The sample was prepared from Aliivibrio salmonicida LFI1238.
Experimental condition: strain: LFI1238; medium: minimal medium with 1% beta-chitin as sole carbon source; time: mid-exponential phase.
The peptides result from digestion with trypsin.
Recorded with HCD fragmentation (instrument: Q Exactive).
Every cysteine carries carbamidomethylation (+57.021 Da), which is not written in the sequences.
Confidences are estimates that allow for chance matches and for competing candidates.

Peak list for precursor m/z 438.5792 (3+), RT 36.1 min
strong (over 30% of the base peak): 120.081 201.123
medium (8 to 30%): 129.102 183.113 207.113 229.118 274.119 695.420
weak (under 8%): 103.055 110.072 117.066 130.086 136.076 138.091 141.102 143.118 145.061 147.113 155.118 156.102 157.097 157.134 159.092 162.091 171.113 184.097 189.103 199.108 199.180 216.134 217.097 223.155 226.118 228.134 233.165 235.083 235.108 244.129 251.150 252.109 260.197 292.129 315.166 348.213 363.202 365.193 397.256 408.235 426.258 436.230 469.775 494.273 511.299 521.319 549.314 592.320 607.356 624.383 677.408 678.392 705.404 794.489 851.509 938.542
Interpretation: DLFSGVALNHIK 99%
Calculated monoisotopic mass: 1312.7139 Da; Precursor error: +1.4 ppm; Matched intensity: 83%; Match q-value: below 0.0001; Precursor neutral mass: 1312.716 Da; Order not shown by the fragments: D1-L2
What each peak is: 147.11 [y1+] | 260.20 [y2+] | 397.26 [y3+] | 511.30 [y4+] | 624.38 [y5+] | 695.42 [y6+] | 348.21 [y6++] | 794.49 [y7+] | 851.51 [y8+] | 426.26 [y8++] | 938.54 [y9+] | 469.78 [y9++] | 229.12 [b2+] | 129.10 [y1-H2O+] | 130.09 [y1-NH3+] | 494.27 [y4-NH3+] | 607.36 [y5-NH3+] | 678.39 [y6-NH3+] | 201.12 [a2+] | 117.07 [int SG-CO] | 143.12 [int VA-CO] | 145.06 [int SG] | 157.10 [int GV] | 171.11 [int VA] | 207.11 [int FS-CO] | 217.10 [int FS-H2O] | 223.16 [int HI-CO] | 226.12 [int SGV-H2O] | 228.13 [int LN] | 235.11 [int FS] | 244.13 [int SGV] | 251.15 [int HI] | 252.11 [int NH] | 274.12 [int FSG-H2O] | 292.13 [int FSG] | 315.17 [int SGVA] | 365.19 [int LNH] | 436.23 [int ALNH] | 110.07 [imm(H)] | 120.08 [imm(F)]